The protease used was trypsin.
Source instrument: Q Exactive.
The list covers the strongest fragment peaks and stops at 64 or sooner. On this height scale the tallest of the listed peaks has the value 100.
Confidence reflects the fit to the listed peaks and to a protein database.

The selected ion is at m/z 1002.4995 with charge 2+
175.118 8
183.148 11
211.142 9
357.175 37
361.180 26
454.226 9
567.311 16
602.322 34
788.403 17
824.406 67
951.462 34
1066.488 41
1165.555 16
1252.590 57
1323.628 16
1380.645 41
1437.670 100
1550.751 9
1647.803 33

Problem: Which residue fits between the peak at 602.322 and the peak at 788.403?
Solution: The separation is 186.081, consistent with tryptophan (W) at residue mass 186.079.

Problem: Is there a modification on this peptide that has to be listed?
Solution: No modifications to list.

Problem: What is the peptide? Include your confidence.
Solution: IGADPLGGASVDYWGAIGER
Est. probability: 99%

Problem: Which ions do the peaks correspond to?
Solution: 175.118 -> y1, 361.180 -> y3, 602.322 -> y6, 788.403 -> y7, 951.462 -> y8, 1066.488 -> y9, 1165.555 -> y10, 1252.590 -> y11, 1323.628 -> y12, 1380.645 -> y13, 1437.670 -> y14, 1550.751 -> y15, 1647.803 -> y16, 824.406 -> y16 2+, 357.175 -> b4, 454.226 -> b5, 567.311 -> b6, 183.148 -> internal-PL-CO, 211.142 -> internal-PL

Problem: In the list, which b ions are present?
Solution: b4, b5 and b6.

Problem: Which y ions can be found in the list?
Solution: y1, y3, y6, y7, y8, y9, y10, y11, y12, y13, y14, y15 and y16.